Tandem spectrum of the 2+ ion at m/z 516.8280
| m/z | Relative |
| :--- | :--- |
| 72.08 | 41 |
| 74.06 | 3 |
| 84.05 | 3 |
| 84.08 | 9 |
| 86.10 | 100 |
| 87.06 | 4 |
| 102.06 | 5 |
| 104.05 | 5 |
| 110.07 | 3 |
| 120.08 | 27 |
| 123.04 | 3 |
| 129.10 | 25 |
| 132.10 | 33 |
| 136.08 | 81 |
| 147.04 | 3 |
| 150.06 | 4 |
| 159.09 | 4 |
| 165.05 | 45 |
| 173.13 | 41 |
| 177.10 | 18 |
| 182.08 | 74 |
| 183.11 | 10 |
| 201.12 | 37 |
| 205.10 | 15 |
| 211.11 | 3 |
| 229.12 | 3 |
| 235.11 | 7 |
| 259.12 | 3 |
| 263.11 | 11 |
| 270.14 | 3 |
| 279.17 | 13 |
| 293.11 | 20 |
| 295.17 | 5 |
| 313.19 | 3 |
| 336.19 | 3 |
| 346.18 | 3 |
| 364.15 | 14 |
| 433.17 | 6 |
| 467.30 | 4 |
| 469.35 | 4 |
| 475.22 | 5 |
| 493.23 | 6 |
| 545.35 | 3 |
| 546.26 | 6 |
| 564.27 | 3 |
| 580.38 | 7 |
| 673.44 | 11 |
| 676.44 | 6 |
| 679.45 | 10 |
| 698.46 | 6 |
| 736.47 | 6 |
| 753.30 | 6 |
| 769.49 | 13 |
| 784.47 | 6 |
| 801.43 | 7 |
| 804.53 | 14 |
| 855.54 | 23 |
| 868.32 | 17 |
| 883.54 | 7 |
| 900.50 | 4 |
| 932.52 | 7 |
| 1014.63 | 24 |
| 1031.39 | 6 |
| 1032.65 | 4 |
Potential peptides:
  EVKKLVGFL: 0.99
Mods: none
Share of listed intensity explained: 38%
Backbone bonds with an ion: 5 of 8
Source protein: Tryptophan--tRNA ligase, mitochondrial (WARS2, Q9UGM6)
Protein's organism: Homo sapiens
Order taken from the database: E1-V2, K4-V6
Assigned peaks: 72.08 is imm V; 84.05 is imm E-18; 84.08 is imm K-17; 86.10 is imm L/I; 102.06 is a1; 120.08 is imm F; 132.10 is y1; 201.12 is a2; 211.11 is b2-18; 229.12 is b2; 279.17 is y2; 336.19 is y3; 467.30 is b4-18; 469.35 is internal VKKL; 580.38 is b5-18; 676.44 is y6; 679.45 is b6-18; 736.47 is b7-18; 804.53 is y7; 883.54 is b8-18; 1032.65 is parent

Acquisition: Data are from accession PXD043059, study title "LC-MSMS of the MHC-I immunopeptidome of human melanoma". The material is from Homo sapiens. Experimental condition: extract: MHC class I immunoprecipitated peptides. The spectra come from peptides that were not subjected to protease digestion. Analysis was carried out on orbitrap.